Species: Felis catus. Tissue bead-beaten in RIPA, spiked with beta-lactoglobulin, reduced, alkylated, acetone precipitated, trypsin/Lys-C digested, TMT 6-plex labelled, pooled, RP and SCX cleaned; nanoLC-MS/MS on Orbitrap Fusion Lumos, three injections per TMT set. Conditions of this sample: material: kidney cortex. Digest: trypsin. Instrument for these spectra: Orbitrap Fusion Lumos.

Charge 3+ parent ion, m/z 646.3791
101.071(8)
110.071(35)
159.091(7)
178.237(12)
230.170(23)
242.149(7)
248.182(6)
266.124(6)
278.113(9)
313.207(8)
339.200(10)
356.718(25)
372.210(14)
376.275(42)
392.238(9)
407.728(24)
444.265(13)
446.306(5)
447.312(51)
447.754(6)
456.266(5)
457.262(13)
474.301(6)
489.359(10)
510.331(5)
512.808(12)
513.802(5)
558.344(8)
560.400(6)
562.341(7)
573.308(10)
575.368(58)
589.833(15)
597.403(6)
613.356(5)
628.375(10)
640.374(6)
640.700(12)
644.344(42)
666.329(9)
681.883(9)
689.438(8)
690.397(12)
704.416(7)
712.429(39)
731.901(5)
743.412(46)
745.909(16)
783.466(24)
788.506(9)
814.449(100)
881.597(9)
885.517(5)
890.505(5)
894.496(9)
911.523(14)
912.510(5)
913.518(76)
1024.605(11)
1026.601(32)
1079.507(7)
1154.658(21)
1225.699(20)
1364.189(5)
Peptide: [TMT6plex]-VDEAVAVLQAHQAK[TMT6plex]
ID confidence: confident, 99%
Modified residues: a TMT 6/10/11-plex tag on the N-terminus and a TMT 6/10/11-plex tag on K14
Elemental formula: C80[13C]8H147N21[15N]2O25
Intensity explained: 76%
Backbone bonds with an ion: 12 of 13
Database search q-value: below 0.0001
Source protein: Polyadenylate-binding protein (PABPC1, A0ABI7ZEA1)
Organism: Felis catus
Neutral mass: 1936.115 Da
Order not shown by the fragments: V1-D2
What each peak is: b6+ = 814.449, b7+ = 913.518, y3+ = 575.368, y2+ = 447.312, b5+ = 743.412, b4+ = 644.344, y1+ = 376.275, y4+ = 712.429, imm H = 110.071, b8+ = 1026.601, y4++ = 356.718, y5+ = 783.466, whole tag = 230.170, b9+ = 1154.658, b10+ = 1225.699, b12++ = 745.909, y6+ = 911.523, b2+ = 444.265, y7++ = 512.808, parent-NH3+++ = 640.700, y7+ = 1024.605, b3+ = 573.308, b11++ = 681.883, y6-NH3+ = 894.496, y5++ = 392.238, imm Q = 101.071, y3-NH3+ = 558.344, internal-LQ = 242.149, y8++ = 562.341, parent-H2O+++ = 640.374, y6-NH3++ = 447.754, internal-HQ = 266.124, a7+ = 885.517, y6++ = 456.266